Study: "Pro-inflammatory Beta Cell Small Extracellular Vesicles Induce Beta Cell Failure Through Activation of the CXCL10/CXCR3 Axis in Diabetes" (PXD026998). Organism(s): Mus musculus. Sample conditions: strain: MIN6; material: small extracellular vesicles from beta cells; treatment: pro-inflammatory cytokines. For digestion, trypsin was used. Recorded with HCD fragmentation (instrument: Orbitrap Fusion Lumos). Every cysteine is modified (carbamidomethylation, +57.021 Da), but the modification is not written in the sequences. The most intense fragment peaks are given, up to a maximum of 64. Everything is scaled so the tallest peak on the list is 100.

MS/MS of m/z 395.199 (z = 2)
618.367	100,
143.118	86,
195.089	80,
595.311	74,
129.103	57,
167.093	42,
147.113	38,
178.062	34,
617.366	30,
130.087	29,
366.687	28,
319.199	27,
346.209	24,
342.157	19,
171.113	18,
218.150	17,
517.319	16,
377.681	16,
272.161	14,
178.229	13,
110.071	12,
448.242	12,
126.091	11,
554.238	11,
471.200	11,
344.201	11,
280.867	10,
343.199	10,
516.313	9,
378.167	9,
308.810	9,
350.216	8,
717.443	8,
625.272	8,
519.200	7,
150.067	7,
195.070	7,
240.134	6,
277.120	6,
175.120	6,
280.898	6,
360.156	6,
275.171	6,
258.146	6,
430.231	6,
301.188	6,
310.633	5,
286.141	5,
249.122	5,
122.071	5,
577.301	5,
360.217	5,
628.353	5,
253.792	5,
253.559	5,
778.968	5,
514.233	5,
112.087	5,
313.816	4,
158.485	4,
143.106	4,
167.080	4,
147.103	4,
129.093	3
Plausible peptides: {"GHFETAK": "99%"}
Molecular formula: C35H52N10O11
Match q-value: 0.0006
Source protein: Inter-alpha-trypsin inhibitor heavy chain H4 (ITIH4, Q3T052)
Measured neutral mass: 788.383 Da
Cleavage: one end was not made by the enzyme
Stretches of unproven order: none
Interpreted peaks:
195.089,b(2)
595.311,y(5)
129.103,y(1)-H2O
167.093,a(2)
147.113,y(1)
130.087,y(1)-NH3
366.687,y(6)++
319.199,y(3)
342.157,b(3)
218.150,y(2)
110.071,Imm-H
448.242,y(4)
554.238,b(5)-H2O
471.200,b(4)
378.167,internal-FET
625.272,b(6)-H2O
277.120,internal-FE
360.156,internal-FET-H2O
430.231,y(4)-H2O
301.188,y(3)-H2O
249.122,internal-FE-CO
577.301,y(5)-H2O